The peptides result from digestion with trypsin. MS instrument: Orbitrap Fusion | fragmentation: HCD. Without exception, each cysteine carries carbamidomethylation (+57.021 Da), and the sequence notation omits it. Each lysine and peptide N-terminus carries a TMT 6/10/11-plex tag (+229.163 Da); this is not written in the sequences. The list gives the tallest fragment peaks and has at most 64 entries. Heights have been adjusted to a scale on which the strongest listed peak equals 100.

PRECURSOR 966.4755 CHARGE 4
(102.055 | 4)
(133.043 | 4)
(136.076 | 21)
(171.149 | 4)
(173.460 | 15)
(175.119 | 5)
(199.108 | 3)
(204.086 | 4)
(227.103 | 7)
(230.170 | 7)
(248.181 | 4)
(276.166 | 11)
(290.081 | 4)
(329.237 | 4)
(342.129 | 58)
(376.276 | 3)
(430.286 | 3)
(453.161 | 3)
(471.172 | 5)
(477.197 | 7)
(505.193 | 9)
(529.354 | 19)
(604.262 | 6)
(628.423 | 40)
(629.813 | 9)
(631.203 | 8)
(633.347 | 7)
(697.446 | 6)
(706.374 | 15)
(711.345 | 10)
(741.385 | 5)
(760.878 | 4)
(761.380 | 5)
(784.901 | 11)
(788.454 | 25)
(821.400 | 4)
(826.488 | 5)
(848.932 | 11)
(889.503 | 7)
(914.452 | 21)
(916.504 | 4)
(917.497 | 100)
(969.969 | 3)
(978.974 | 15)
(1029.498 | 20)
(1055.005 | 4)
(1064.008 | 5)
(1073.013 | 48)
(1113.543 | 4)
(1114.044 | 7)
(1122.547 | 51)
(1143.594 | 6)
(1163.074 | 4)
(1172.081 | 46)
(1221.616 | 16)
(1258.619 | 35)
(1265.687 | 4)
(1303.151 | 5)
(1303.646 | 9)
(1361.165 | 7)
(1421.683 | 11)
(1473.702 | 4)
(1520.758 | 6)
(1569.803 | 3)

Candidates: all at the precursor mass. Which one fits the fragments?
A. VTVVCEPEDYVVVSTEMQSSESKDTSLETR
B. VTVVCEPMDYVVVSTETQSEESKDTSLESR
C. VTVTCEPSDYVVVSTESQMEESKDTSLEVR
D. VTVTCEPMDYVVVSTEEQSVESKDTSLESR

A
b and y ions matched: 28 for A, 8 for B, 4 for C and 4 for D.

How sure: 90%
Matched peaks: y1 (175.119) | y2 (276.166) | y6 (706.374) | y7 (821.400) | y9 (1265.687) | y9++ (633.347) | y11++ (741.385) | y12++ (784.901) | y13++ (848.932) | y14++ (914.452) | y15++ (978.974) | y16++ (1029.498) | y17++ (1073.013) | y18++ (1122.547) | y19++ (1172.081) | y20++ (1221.616) | y21++ (1303.151) | y24++ (1473.702) | b1 (329.237) | b2 (430.286) | b3 (529.354) | b4 (628.423) | b5 (788.454) | b6 (917.497) | b8 (1143.594) | b9 (1258.619) | b10 (1421.683) | b11 (1520.758) | y15-H2O++ (969.969) | y17-H2O++ (1064.008) | y18-H2O++ (1113.543) | y18-NH3++ (1114.044) | y19-H2O++ (1163.074) | a6 (889.503) | int(EP-CO) (199.108) | int(EP) (227.103) | int(CE) (290.081) | int(PED) (342.129) | int(EPED) (471.172) | int(PEDY) (505.193) | int(PEDYV) (604.262) | imm. E (102.055) | imm. C(cam) (133.043) | imm. Y (136.076) | intact tag (230.170) | y21++ isotope (1303.646)